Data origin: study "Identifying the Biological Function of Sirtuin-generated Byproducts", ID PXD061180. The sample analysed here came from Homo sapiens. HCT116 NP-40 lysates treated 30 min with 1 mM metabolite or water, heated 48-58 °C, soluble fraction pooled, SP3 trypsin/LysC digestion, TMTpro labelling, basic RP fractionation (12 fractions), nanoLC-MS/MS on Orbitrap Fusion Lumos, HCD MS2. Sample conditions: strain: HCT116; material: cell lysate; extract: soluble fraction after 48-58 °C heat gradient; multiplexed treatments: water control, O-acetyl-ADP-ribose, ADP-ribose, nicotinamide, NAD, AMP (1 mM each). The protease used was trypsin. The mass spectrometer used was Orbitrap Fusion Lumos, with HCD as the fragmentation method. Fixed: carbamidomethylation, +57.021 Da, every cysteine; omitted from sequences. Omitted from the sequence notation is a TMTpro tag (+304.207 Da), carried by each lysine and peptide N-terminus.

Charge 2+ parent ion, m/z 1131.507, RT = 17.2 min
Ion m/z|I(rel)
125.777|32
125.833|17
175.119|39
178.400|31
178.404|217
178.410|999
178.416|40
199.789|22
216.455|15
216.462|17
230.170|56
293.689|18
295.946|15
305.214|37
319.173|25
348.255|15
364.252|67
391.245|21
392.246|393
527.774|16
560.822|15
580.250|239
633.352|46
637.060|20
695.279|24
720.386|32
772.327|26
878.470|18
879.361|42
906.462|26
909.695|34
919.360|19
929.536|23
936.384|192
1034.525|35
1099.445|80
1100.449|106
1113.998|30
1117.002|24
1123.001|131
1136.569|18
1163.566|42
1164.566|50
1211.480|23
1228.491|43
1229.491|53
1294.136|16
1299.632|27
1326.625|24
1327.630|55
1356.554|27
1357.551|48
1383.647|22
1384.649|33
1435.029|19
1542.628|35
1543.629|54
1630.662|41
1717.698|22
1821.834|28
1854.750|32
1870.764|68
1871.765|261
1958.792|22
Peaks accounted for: y1 = 175.12, intact tag = 305.21, y3 = 319.17, a1 = 364.25, b1 = 392.25, y5 = 580.25, b4 = 633.35, y6 = 695.28, b5 = 720.39, a6 = 878.47, y8 = 879.36, b6 = 906.46, y9-NH3 = 919.36, y9 = 936.38, b7 = 1034.53, y10 = 1099.45, y10 13C = 1100.45, p-NH3^2 = 1123.00, b8 = 1163.57, b8 13C = 1164.57, y11 = 1228.49, y11 13C = 1229.49, b9 = 1326.63, y12 = 1356.55, b10 = 1383.65, b10 13C = 1384.65, y13 = 1542.63, y13 13C = 1543.63, y17 = 1870.76
Best hit: SPGSSWQEYGPSDTCGSR - 99%
Modified residues: only the fixed ones
Chemical formula: C88[13C]7H141N25[15N]2O35S
Matched intensity: 46%
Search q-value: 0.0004
Residues whose order the peaks leave open: P2-S4, P11-S12, T14-C15, G16-S17